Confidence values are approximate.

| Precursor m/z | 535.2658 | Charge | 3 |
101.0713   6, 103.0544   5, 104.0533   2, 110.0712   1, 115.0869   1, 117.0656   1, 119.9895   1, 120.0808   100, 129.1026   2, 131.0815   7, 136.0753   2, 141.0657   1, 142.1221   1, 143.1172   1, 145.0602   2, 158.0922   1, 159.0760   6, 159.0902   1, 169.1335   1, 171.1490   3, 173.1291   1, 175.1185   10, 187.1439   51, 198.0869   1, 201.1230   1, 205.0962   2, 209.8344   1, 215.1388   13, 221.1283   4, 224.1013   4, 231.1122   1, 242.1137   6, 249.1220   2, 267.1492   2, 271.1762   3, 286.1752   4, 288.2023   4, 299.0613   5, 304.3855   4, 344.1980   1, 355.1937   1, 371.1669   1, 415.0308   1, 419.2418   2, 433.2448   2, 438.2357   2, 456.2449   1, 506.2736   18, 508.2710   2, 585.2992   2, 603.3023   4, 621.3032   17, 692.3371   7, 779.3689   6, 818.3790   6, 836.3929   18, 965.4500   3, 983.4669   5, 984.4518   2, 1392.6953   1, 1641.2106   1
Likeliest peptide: TLASTFFGSADSMIR
P(correct): 99%
Alternative assignments: none
Mods: none; Formula: C70H110N18O23S; Calculated mass: 1602.7712 Da; Error: +2.7 ppm; Order not fixed by the main ion series: T1-L2, S4-F7
Peak identities:
* 175.1185 = y(1)
* 288.2023 = y(2)
* 419.2418 = y(3)
* 506.2736 = y(4)
* 621.3032 = y(5)
* 692.3371 = y(6)
* 779.3689 = y(7)
* 836.3929 = y(8)
* 215.1388 = b(2)
* 286.1752 = b(3)
* 158.0922 = y(1)-NH3
* 271.1762 = y(2)-NH3
* 818.3790 = y(8)-H2O
* 965.4500 = y(9)-H2O
* 355.1937 = b(4)-H2O
* 456.2449 = b(5)-H2O
* 187.1439 = a(2)
* 117.0656 = internal GS-CO
* 131.0815 = internal AS-CO
* 141.0657 = internal AS-H2O
* 145.0602 = internal GS
* 159.0760 = internal AS
* 205.0962 = internal FG
* 221.1283 = internal TF-CO
* 231.1122 = internal TF-H2O
* 249.1220 = internal TF
* 104.0533 = imm M
* 120.0808 = imm F

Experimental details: Sample: Prorocentrum donghaiense. Metaproteomic comparison of field-collected cells of the bloom-forming marine dinoflagellate Prorocentrum donghaiense at non-bloom, mid-bloom and late-bloom stages, asking how high biomass growth is sustained under low CO2 and inorganic nutrients. The deposited runs appear to be high-pH fractions of peptide samples. Conditions of this sample: material: cells (field phytoplankton); setting: coastal sea, dinoflagellate bloom area; extract: tryptic peptides, high-pH reversed-phase fraction. The protease used was trypsin. The fragmentation method was HCD, and the measurements were made on Q Exactive HF.